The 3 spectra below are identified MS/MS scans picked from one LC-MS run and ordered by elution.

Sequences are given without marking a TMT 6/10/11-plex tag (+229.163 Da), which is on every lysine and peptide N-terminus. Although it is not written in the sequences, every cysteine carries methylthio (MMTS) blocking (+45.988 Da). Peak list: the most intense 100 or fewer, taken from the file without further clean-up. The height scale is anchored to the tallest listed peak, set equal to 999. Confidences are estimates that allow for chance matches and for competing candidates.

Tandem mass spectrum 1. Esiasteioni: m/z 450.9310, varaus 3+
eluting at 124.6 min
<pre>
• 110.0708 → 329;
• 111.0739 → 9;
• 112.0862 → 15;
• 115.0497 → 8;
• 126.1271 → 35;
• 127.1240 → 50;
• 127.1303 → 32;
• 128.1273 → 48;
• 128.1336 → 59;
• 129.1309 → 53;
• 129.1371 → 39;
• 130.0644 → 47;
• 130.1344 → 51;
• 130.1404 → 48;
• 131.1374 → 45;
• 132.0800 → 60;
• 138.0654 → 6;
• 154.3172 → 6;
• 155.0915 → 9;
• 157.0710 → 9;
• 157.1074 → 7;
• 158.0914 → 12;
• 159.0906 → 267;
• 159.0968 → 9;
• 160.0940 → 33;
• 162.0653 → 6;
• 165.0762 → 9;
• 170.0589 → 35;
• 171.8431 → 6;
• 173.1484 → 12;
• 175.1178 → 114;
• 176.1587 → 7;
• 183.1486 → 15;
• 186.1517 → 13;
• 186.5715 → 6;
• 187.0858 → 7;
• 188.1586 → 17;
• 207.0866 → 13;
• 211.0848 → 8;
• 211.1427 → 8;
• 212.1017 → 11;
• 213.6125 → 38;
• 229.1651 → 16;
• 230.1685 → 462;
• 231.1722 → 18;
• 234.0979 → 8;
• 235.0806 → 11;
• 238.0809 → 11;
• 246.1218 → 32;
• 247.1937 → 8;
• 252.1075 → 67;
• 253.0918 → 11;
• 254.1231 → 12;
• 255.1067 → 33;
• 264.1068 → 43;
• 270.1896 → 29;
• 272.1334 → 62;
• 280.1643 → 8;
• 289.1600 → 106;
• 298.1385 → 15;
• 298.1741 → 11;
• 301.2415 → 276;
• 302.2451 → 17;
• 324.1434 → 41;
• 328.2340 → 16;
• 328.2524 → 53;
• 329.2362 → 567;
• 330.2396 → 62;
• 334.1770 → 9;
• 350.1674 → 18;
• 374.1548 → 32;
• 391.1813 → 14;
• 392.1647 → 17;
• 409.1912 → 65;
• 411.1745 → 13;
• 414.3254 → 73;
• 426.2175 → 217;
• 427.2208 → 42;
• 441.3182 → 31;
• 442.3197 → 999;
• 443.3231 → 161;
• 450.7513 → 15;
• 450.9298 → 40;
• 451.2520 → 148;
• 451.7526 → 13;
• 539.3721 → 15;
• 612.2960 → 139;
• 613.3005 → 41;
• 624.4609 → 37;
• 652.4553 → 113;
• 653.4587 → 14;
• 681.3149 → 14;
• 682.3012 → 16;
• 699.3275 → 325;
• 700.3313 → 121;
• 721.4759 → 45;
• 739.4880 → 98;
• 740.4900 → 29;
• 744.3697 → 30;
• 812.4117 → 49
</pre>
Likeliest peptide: VLPLSWHNR [99%]
Monoisotopic mass: 1349.7771 Da | Matched intensity: 86% | Bonds covered: 8 of 8
Interpreted peaks:
175.1178 y(1)
289.1600 y(2)
426.2175 y(3)
213.6125 y(3)++
612.2960 y(4)
699.3275 y(5)
350.1674 y(5)++
812.4117 y(6)
329.2362 b(1)
442.3197 b(2)
539.3721 b(3)
652.4553 b(4)
739.4880 b(5)
157.1074 y(1)-H2O
158.0914 y(1)-NH3
272.1334 y(2)-NH3
409.1912 y(3)-NH3
298.1385 y(4)-NH3++
681.3149 y(5)-H2O
682.3012 y(5)-NH3
721.4759 b(5)-H2O
301.2415 a(1)
414.3254 a(2)
624.4609 a(4)
450.9298 prec+++
183.1486 internal LP-CO
211.1427 internal LP
252.1075 internal HN
280.1643 internal PLS-H2O
298.1741 internal PLS
324.1434 internal WH
411.1745 internal SWH
110.0708 imm. H
112.0862 imm. R-NH3
159.0906 imm. W
230.1685 intact tag
126.1271 tag reporter
127.1240 tag reporter
127.1303 tag reporter
128.1273 tag reporter
128.1336 tag reporter
129.1309 tag reporter
129.1371 tag reporter
130.1344 tag reporter
130.1404 tag reporter
131.1374 tag reporter
111.0739 imm. H M+1
160.0940 imm. W M+1
231.1722 intact tag M+1
302.2451 a(1) M+1
330.2396 b(1) M+1
427.2208 y(3) M+1
443.3231 b(2) M+1
613.3005 y(4) M+1
653.4587 b(4) M+1
700.3313 y(5) M+1
740.4900 b(5) M+1

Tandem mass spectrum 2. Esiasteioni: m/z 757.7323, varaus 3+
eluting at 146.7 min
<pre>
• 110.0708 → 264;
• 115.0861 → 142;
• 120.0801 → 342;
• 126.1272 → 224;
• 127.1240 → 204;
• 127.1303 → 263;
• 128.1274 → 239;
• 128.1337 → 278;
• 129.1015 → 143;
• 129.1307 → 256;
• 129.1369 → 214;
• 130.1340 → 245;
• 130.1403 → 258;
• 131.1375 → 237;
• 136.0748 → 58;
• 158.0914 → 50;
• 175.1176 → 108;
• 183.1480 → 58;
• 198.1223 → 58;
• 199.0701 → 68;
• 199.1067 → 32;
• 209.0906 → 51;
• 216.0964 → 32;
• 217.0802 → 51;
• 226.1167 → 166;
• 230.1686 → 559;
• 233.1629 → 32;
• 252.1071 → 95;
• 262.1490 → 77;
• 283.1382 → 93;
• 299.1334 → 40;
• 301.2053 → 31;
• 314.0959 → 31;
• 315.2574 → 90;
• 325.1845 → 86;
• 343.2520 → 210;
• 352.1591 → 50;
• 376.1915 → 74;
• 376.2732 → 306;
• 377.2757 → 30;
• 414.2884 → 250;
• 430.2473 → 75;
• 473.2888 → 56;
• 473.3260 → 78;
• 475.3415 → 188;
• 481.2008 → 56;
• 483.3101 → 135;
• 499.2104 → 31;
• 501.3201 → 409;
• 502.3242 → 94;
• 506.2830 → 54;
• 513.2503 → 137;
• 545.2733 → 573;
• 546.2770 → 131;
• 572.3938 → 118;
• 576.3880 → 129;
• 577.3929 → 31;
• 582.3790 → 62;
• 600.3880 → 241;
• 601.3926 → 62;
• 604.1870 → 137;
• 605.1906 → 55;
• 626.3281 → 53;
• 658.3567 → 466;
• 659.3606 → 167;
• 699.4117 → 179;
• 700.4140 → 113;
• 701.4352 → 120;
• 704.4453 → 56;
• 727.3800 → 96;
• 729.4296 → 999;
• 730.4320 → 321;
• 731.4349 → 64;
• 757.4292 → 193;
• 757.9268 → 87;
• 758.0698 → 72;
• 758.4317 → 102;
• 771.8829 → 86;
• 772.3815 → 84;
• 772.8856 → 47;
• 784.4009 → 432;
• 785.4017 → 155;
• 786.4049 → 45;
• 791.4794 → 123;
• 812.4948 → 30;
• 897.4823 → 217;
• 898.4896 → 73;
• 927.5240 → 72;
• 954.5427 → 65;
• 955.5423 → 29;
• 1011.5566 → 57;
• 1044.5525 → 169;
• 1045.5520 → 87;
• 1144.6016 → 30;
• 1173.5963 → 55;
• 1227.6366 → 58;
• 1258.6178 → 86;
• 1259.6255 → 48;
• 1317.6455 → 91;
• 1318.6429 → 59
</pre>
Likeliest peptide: LASVEPQGSEFLGTIHNSR [99%]
Monoisotopic mass: 2270.1858 Da | Matched intensity: 69% | Bonds covered: 17 of 18
Interpreted peaks:
175.1176 y(1)
262.1490 y(2)
376.1915 y(3)
513.2503 y(4)
626.3281 y(5)
727.3800 y(6)
784.4009 y(7)
897.4823 y(8)
1044.5525 y(9)
1173.5963 y(10)
1317.6455 y(12)
771.8829 y(14)++
343.2520 b(1)
414.2884 b(2)
501.3201 b(3)
600.3880 b(4)
729.4296 b(5)
954.5427 b(7)
1011.5566 b(8)
1227.6366 b(10)
158.0914 y(1)-NH3
483.3101 b(3)-H2O
582.3790 b(4)-H2O
315.2574 a(1)
473.3260 a(3)
572.3938 a(4)
701.4352 a(5)
198.1223 internal PQ-CO
199.0701 internal SE-H2O
217.0802 internal SE
226.1167 internal PQ
252.1071 internal HN
283.1382 internal PQG
499.2104 internal PQGSE
110.0708 imm. H
120.0801 imm. F
230.1686 intact tag
126.1272 tag reporter
127.1240 tag reporter
127.1303 tag reporter
128.1274 tag reporter
128.1337 tag reporter
129.1307 tag reporter
129.1369 tag reporter
130.1340 tag reporter
130.1403 tag reporter
131.1375 tag reporter
502.3242 b(3) M+1
601.3926 b(4) M+1
730.4320 b(5) M+1
731.4349 b(5) M+2
772.3815 y(14)++ M+1
772.8856 y(14)++ M+2
785.4017 y(7) M+1
786.4049 y(7) M+2
898.4896 y(8) M+1
955.5423 b(7) M+1
1045.5520 y(9) M+1
1318.6429 y(12) M+1

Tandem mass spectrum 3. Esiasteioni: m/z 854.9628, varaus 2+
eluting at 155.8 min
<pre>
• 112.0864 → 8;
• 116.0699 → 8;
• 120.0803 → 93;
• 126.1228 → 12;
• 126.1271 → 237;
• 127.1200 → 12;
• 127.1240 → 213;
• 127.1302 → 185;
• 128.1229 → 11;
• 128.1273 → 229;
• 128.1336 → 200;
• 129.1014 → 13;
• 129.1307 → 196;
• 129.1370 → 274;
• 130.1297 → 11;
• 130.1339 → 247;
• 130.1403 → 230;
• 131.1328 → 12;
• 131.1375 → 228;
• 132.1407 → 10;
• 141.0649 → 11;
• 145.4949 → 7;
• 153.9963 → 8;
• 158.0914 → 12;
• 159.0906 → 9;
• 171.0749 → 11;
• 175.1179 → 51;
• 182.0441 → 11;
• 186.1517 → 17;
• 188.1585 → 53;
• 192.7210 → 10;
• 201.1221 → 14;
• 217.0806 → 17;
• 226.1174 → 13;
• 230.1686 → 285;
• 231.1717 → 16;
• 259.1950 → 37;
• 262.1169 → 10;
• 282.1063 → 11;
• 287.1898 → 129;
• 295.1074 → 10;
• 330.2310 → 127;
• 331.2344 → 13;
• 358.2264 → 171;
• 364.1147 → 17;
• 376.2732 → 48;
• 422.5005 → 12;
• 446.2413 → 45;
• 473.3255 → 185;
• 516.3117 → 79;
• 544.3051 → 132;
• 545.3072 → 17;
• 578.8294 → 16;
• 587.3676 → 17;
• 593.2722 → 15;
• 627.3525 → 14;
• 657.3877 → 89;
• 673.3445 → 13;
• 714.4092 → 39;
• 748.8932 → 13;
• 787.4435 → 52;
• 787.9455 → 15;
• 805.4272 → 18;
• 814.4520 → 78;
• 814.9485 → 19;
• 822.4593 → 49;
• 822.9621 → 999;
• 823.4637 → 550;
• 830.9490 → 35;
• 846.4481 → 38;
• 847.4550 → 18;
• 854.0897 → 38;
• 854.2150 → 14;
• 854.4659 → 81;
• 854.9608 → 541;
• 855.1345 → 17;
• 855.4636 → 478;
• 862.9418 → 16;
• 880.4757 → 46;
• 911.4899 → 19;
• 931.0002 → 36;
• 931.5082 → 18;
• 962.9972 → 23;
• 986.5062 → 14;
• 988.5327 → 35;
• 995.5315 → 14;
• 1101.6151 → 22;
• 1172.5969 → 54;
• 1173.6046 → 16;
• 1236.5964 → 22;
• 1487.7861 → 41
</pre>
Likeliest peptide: GAWLGM(+15.99)NFNPK [99%]
Monoisotopic mass: 1707.9172 Da | Matched intensity: 86% | Bonds covered: 8 of 10
Interpreted peaks:
376.2732 y(1)
473.3255 y(2)
587.3676 y(3)
287.1898 b(1)
358.2264 b(2)
544.3051 b(3)
657.3877 b(4)
714.4092 b(5)
1236.5964 b(9)
931.5082 y(6)-CH4SO
988.5327 y(7)-CH4SO
1101.6151 y(8)-CH4SO
911.4899 b(7)-CH4SO
1172.5969 b(9)-CH4SO
259.1950 a(1)
330.2310 a(2)
516.3117 a(3)
822.9621 prec-CH4SO++
846.4481 prec-NH3++
854.9608 prec++
120.0803 imm. F
159.0906 imm. W
230.1686 intact tag
126.1228 tag reporter
126.1271 tag reporter
127.1200 tag reporter
127.1240 tag reporter
127.1302 tag reporter
128.1229 tag reporter
128.1273 tag reporter
128.1336 tag reporter
129.1307 tag reporter
129.1370 tag reporter
130.1297 tag reporter
130.1339 tag reporter
130.1403 tag reporter
131.1328 tag reporter
131.1375 tag reporter
132.1407 tag reporter M+1
231.1717 intact tag M+1
331.2344 a(2) M+1
545.3072 b(3) M+1
823.4637 prec-CH4SO++ M+1
855.4636 prec++ M+1
1173.6046 b(9)-CH4SO M+1

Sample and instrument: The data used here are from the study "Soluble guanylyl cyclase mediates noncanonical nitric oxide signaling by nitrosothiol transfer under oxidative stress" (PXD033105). Organisms in this study: Mus musculus and Rattus norvegicus. Proteins digested with trypsin, TMT 10-plex labelled, pooled, high-pH RP fractionated; biotinylated (formerly S-nitrosated) peptides enriched by avidin affinity; nano-LC C18 on Orbitrap, data-dependent CID MS/MS. Protein cleavage by trypsin. The mass spectrometer was Q Exactive HF.